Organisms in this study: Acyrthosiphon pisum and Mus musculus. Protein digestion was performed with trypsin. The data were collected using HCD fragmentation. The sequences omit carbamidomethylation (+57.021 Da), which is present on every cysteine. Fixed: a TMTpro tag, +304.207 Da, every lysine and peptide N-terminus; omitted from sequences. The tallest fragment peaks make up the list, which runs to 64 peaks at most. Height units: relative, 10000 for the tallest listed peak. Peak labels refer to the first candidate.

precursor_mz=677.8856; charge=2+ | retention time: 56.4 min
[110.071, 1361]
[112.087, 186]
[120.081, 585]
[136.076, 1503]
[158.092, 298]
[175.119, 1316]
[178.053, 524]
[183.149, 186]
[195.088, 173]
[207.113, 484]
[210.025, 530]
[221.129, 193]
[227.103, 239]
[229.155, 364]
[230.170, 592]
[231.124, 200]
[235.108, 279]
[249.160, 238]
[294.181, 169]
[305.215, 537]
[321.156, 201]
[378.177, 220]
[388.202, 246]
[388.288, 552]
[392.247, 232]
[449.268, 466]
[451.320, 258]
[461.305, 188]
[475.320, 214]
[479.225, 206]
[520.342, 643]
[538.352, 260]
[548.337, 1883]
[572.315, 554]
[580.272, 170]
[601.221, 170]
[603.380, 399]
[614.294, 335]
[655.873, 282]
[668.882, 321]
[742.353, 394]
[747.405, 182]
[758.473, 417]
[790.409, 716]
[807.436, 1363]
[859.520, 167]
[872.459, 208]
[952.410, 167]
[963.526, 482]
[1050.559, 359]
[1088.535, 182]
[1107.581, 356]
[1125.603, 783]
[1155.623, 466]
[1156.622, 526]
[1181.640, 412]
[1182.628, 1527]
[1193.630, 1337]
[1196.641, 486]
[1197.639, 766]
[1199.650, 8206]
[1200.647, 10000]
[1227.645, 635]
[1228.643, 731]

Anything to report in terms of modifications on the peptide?
Nope.

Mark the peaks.
imm R-NH3 at 112.087 | imm Y at 136.076 | y1-NH3 at 158.092 | y1 at 175.119 | tag ion at 305.215 | y2-NH3 at 321.156 | y3-NH3 at 378.177 | b1 at 392.247 | b2 at 449.268 | y4-NH3 at 479.225 | a3 at 520.342 | b3 at 548.337 | y5-NH3 at 580.272 | precursor-H2O^2 at 668.882 | b5 at 758.473 | y7-NH3 at 790.409 | y7 at 807.436 | b6 at 859.520 | y9 at 963.526

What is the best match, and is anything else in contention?
SGVPLTTGYR
Confidence: 99%

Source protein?
Titin (Ttn, A2ASS6, Mus musculus), residues 1120 to 1129.

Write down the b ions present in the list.
b1, b2, b3, b5 and b6.

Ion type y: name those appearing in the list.
y1, y7 and y9.

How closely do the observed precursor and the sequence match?
Taking 677.8861 as the calculated m/z, the error equals -0.8 ppm.